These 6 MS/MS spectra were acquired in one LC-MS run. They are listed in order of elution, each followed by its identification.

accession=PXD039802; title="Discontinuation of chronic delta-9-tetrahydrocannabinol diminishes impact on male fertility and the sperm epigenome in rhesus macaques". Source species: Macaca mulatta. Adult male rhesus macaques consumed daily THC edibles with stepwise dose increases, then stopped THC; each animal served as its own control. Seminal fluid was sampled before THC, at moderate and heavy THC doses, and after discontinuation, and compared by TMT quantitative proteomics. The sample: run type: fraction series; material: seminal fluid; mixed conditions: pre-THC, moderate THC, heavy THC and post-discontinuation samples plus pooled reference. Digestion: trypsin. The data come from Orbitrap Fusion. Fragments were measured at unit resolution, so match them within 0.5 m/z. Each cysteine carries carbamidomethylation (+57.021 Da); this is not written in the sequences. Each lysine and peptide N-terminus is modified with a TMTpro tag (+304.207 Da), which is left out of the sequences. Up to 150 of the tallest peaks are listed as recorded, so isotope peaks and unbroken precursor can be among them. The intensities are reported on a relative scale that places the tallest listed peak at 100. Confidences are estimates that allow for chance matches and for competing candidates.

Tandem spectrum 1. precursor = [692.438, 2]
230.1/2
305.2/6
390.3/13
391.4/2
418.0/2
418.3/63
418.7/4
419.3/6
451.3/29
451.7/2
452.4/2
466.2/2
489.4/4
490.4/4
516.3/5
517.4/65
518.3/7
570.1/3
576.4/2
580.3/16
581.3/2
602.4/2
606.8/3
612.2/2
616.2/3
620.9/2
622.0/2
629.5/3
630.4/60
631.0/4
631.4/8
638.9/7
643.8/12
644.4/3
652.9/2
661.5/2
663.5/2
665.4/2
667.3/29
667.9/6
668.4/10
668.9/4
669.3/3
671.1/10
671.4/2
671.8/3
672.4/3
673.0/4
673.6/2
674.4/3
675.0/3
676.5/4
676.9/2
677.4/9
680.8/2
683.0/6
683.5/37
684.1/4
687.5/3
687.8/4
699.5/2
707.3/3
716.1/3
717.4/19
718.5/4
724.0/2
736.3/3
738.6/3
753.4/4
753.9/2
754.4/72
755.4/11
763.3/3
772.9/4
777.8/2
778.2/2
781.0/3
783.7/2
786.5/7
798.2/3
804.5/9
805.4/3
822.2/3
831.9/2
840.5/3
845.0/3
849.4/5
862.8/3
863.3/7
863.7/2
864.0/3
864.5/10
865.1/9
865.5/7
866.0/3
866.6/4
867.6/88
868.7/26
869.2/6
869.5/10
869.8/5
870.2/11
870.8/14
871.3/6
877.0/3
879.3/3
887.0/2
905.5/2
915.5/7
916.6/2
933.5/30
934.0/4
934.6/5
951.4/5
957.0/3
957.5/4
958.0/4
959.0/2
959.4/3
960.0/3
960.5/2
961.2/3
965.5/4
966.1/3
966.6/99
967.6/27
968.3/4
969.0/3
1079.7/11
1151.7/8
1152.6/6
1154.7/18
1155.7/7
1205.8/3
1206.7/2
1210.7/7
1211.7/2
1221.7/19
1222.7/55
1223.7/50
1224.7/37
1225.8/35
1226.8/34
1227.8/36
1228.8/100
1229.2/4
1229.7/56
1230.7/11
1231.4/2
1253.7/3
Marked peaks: 451.3 [y1 +K], 580.3 [y2 +E], 667.3 [y3 +S], 754.4 [y4 +S], 867.6 [y5 +L], 966.6 [y6 +V], 418.3 [b1 +L], 517.4 [b2 +V], 630.4 [b3 +L], 717.4 [b4 +S], 804.5 [b5 +S], 933.5 [b6 +E], 699.5 [b4-H2O], 786.5 [b5-H2O], 915.5 [b6-H2O], 390.3 [a1], 489.4 [a2], 602.4 [a3], 683.5 [precursor-H2O(2+)], 518.3 [b2+i], 581.3 [y2+i], 718.5 [b4+i], 755.4 [y4+i], 805.4 [b5+i], 868.7 [y5+i], 916.6 [b6-H2O+i], 967.6 [y6+i]
Putative peptide: LVLSSEK
Estimated confidence: 0.99
Chemical formula: C50[13C]14H112N10[15N]4O18

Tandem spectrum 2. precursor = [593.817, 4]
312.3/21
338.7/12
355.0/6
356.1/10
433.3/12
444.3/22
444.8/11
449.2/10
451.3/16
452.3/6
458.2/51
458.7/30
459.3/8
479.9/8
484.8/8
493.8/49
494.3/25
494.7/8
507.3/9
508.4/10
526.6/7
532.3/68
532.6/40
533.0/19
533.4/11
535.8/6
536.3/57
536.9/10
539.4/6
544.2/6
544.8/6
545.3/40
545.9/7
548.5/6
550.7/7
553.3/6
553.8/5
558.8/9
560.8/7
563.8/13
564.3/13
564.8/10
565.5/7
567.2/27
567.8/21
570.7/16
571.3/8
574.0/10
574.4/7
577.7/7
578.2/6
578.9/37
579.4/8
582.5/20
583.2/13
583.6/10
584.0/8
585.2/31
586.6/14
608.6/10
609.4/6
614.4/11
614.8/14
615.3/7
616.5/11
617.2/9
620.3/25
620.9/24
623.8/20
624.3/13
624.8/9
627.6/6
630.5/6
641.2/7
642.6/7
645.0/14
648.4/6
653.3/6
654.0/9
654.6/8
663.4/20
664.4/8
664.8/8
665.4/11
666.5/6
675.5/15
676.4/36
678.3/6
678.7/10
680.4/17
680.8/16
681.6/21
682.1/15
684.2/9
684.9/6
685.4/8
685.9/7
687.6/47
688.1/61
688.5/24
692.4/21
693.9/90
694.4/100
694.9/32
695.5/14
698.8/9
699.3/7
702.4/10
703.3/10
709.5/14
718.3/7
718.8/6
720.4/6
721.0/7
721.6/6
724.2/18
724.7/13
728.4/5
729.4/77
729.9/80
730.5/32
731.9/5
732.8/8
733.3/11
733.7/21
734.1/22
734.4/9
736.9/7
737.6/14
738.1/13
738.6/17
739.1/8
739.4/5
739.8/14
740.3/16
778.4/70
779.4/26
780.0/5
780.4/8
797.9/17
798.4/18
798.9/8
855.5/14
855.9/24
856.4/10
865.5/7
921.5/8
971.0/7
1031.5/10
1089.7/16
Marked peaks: 312.3 [y2 +HR], 507.3 [y8(2+)], 563.8 [y9(2+) +L], 620.3 [y10(2+) +L], 693.9 [y11(2+) +F], 729.9 [y12(2+) +A], 797.9 [y13(2+) +H], 855.5 [y14(2+) +D], 433.3 [b1 +Q], 532.3 [b2 +V], 663.4 [b3 +M], 778.4 [b4 +D], 458.2 [b5(2+) +H], 493.8 [b6(2+) +A], 623.8 [b8(2+) +FL], 680.4 [b9(2+) +L], 736.9 [b10(2+) +L], 688.1 [b15(3+)], 664.4 [b3+i], 779.4 [b4+i]
Putative peptide: QVMDHAFLLLSSEREHR
Estimated confidence: 0.99
Chemical formula: C97[13C]7H167N29[15N]2O30S

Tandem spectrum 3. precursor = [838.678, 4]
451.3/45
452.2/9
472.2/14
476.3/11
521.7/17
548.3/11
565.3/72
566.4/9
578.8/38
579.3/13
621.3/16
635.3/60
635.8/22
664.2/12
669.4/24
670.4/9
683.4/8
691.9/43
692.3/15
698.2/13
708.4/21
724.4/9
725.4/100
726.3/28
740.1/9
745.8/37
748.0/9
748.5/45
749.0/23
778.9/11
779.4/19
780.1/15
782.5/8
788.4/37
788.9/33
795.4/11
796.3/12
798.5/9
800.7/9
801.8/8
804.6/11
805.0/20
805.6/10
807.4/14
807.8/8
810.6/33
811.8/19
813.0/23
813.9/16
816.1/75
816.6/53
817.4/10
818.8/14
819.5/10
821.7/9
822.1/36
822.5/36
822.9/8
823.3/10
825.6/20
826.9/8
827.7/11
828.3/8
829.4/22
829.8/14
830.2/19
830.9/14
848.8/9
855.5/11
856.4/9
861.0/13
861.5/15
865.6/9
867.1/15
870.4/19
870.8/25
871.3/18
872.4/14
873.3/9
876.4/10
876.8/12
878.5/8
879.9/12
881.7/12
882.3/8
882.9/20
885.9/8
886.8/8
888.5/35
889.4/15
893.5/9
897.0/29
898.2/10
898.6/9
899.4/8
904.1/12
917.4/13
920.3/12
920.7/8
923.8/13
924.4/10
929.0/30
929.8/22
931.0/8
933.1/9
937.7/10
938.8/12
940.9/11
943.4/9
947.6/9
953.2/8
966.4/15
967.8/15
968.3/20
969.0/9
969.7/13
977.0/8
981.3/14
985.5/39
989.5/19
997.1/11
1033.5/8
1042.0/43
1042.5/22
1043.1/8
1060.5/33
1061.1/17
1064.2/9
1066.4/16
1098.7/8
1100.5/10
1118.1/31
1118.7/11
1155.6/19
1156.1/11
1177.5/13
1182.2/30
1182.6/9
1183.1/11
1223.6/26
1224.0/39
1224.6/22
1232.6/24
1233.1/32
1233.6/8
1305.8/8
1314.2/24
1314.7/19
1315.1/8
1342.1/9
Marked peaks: 451.3 [y1 +K], 565.3 [y2 +N], 725.4 [y3 +C], 888.5 [y4 +Y], 989.5 [y5 +T], 1232.6 [y7 +DQ], 929.0 [y13(2+)], 985.5 [y14(2+) +L], 1042.0 [y15(2+) +I], 1098.7 [y16(2+) +I], 1155.6 [y17(2+) +N], 669.4 [b3 +NLH], 943.4 [b5 +NC], 1042.5 [b6 +V], 578.8 [b7(2+) +N], 635.3 [b8(2+) +I], 691.9 [b9(2+) +I], 748.5 [b10(2+) +L], 805.0 [b11(2+) +L], 1060.5 [b16(2+)], 1118.1 [b17(2+) +D], 745.8 [b17(3+)], 1182.2 [b18(2+) +Q], 788.4 [b18(3+)], 1233.1 [b19(2+) +T], 822.5 [b19(3+)], 1314.2 [b20(2+) +Y], 452.2 [y1+i], 566.4 [y2+i], 670.4 [b3+i], 726.3 [y3+i], 889.4 [y4+i]
Putative peptide: NLHNCVNIILLADHGMDQTYCNK
Estimated confidence: 0.99
Chemical formula: C131[13C]14H233N37[15N]4O43S3

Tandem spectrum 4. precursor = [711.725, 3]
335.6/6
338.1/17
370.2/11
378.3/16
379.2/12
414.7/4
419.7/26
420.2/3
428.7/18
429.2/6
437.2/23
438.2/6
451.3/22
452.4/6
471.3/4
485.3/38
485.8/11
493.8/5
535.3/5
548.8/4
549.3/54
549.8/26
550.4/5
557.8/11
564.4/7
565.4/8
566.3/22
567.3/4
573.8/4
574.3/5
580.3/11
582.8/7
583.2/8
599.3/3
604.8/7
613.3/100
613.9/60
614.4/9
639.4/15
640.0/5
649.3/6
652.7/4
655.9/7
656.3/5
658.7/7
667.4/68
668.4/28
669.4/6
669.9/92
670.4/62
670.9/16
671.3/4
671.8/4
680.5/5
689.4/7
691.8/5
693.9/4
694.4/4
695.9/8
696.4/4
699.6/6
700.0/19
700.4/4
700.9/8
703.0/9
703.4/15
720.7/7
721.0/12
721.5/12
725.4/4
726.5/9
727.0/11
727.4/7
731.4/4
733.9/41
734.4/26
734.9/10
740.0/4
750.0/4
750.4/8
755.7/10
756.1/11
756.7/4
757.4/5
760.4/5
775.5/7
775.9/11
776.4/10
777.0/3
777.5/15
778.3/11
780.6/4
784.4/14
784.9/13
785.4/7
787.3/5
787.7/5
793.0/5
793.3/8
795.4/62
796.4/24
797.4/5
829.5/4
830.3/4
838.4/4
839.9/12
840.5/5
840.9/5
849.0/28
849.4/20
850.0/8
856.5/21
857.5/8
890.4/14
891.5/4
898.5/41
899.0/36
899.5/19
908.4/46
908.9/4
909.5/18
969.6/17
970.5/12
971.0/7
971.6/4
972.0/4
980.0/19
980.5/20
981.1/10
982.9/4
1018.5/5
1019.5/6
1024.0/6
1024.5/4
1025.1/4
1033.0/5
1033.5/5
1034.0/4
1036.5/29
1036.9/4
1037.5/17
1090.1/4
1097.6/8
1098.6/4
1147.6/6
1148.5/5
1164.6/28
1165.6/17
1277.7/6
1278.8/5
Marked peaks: 338.1 [y2 +YR], 437.2 [y3 +V], 566.3 [y4 +E], 667.4 [y5 +T], 795.4 [y6 +Q], 908.4 [y7 +L], 1036.5 [y8 +Q], 1164.6 [y9 +Q], 582.8 [y9(2+)], 1277.7 [y10 +L], 639.4 [y10(2+)], 670.4 [b3 +HLD], 856.5 [b5 +SV], 428.7 [b5(2+)], 969.6 [b6 +L], 485.3 [b6(2+)], 1097.6 [b7 +Q], 549.3 [b7(2+)], 613.3 [b8(2+) +Q], 669.9 [b9(2+) +L], 733.9 [b10(2+) +Q], 784.4 [b11(2+) +T], 849.0 [b12(2+) +E], 898.5 [b13(2+) +V], 980.5 [b14(2+) +Y], 649.3 [y5-H2O], 438.2 [y3+i], 567.3 [y4+i], 668.4 [y5+i], 796.4 [y6+i], 857.5 [b5+i], 970.5 [b6+i], 1098.6 [b7+i], 1165.6 [y9+i], 1278.8 [y10+i]
Putative peptide: HLDSVLQQLQTEVYR
Estimated confidence: 0.99
Chemical formula: C88[13C]7H154N24[15N]2O29

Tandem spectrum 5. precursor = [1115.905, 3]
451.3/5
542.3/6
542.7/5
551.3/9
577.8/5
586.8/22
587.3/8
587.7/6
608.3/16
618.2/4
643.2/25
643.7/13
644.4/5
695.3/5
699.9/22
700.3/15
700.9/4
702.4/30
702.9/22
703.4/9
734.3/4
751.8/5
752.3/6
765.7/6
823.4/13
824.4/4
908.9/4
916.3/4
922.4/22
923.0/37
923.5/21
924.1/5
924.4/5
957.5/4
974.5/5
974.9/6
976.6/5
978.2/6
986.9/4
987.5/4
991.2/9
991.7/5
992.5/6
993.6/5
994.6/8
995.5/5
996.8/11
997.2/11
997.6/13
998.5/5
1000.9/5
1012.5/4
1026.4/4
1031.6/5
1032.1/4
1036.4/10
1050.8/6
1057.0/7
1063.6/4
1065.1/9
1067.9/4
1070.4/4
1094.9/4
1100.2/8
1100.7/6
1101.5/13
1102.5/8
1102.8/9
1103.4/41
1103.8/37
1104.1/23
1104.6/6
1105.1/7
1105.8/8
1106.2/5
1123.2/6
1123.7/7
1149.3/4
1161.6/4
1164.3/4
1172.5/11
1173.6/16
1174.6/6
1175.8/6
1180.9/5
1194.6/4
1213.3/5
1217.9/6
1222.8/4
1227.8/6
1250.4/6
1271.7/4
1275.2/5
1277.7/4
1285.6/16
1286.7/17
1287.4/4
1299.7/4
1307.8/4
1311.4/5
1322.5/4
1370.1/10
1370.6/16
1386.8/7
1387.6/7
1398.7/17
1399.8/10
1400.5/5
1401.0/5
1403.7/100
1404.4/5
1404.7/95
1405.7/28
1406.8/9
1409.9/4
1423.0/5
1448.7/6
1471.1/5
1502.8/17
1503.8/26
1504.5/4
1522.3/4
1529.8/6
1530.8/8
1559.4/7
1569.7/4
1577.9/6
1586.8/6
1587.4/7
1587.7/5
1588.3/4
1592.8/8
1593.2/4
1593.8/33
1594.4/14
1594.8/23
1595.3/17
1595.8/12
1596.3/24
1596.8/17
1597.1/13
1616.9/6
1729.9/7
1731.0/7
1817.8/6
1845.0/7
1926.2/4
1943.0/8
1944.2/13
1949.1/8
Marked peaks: 451.3 [y1 +K], 1012.5 [y5], 1403.7 [y8 +PMY], 702.4 [y8(2+)], 1502.8 [y9 +V], 1729.9 [y11 +NL], 974.5 [y13(2+) +MS], 1123.2 [y16(2+) +ALI], 608.3 [b3 +TSD], 695.3 [b4 +S], 823.4 [b5 +Q], 1101.5 [b7 +YD], 551.3 [b7(2+)], 1172.5 [b8 +A], 586.8 [b8(2+)], 1285.6 [b9 +L], 1398.7 [b10 +I], 1529.8 [b11 +M], 922.4 [b14(2+) +SNL], 1943.0 [b15 +V], 994.6 [y5-H2O], 1370.1 [b21(2+) or y20(2+)], 824.4 [b5+i], 1102.5 [b7+i], 1399.8 [b10+i]
Putative peptide: TSDSQYDALIMSNLVPMYEEFRK
Estimated confidence: 0.99
Chemical formula: C136[13C]14H235N31[15N]4O46S2

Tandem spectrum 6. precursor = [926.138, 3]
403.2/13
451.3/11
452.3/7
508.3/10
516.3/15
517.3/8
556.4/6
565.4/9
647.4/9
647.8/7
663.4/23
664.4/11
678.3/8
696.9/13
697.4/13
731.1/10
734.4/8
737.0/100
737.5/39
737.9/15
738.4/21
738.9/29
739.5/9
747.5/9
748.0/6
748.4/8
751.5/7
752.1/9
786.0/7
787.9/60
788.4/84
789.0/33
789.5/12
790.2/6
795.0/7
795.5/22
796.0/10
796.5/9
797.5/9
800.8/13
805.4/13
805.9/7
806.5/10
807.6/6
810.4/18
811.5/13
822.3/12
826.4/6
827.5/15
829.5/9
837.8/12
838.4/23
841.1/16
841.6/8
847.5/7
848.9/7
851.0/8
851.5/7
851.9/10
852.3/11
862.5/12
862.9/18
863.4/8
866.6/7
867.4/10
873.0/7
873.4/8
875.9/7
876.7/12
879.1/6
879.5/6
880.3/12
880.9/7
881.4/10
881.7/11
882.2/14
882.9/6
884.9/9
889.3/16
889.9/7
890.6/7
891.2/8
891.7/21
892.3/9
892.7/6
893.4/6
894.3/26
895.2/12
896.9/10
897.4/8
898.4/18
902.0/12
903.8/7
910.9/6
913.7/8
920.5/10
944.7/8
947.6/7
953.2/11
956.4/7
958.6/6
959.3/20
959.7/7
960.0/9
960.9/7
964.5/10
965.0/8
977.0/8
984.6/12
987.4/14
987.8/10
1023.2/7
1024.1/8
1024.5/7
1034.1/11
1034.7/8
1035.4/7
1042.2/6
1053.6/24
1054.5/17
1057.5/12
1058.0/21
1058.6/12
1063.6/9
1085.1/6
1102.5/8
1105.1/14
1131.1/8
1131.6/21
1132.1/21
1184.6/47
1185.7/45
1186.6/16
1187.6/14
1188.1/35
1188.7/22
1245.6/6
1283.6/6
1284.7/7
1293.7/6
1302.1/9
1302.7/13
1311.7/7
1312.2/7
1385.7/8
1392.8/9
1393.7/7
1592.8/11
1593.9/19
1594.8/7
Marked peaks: 403.2 [y3 +DLR], 516.3 [y4 +I], 663.4 [y5 +F], 810.4 [y6 +F], 1053.6 [y8 +QD], 1184.6 [y9 +M], 1283.6 [y10 +V], 734.4 [b4], 805.4 [b5 +A], 1293.7 [b9], 1392.8 [b10 +V], 696.9 [b10(2+)], 747.5 [b11(2+) +T], 1592.8 [b12 +V], 862.5 [b13(2+) +M], 1131.1 [b17(2+)], 787.9 [b12-H2O(2+)], 664.4 [y5+i], 1054.5 [y8+i], 1393.7 [b10+i]
Putative peptide: GICVADPFEVTVMQDFFIDLR
Estimated confidence: 0.90
Chemical formula: C120[13C]7H195N27[15N]2O36S2